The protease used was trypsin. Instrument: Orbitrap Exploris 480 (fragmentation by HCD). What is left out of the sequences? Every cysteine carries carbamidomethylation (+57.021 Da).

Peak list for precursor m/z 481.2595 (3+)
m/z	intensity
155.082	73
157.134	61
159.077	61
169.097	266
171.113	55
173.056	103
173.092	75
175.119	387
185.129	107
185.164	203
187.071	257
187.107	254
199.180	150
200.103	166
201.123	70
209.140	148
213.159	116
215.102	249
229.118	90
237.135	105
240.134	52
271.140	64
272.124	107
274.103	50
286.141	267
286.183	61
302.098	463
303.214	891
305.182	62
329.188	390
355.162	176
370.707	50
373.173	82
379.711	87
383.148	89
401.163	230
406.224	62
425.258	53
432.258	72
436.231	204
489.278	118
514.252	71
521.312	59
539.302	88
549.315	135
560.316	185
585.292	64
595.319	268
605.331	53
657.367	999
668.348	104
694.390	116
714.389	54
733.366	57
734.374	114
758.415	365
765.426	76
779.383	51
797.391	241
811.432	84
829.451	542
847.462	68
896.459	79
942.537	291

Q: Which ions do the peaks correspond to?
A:
y1+: 175.119
y2+: 303.214
y4+: 489.278
y5+: 560.316
y6+: 657.367
y6++: 329.188
y7+: 758.415
y7++: 379.711
y8+: 829.451
y9+: 942.537
b2+: 215.102
b3+: 272.124
b4+: 401.163
y7-H2O++: 370.707
y8-H2O++: 406.224
y12-H2O++: 605.331
a2+: 187.107
a4+: 373.173
internal-AT-H2O: 155.082
internal-LA-CO: 157.134
internal-GE-CO: 159.077
internal-PA: 169.097
internal-DG: 173.056
internal-AT: 173.092
internal-LA: 185.129
internal-VL-CO: 185.164
internal-GE: 187.071
internal-EV-CO: 201.123
internal-VL: 213.159
internal-EV: 229.118
internal-PAA: 240.134
internal-GEV: 286.141
internal-DGE: 302.098
internal-PAAD: 355.162

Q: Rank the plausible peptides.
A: VDGEVLATPAADKR [99%]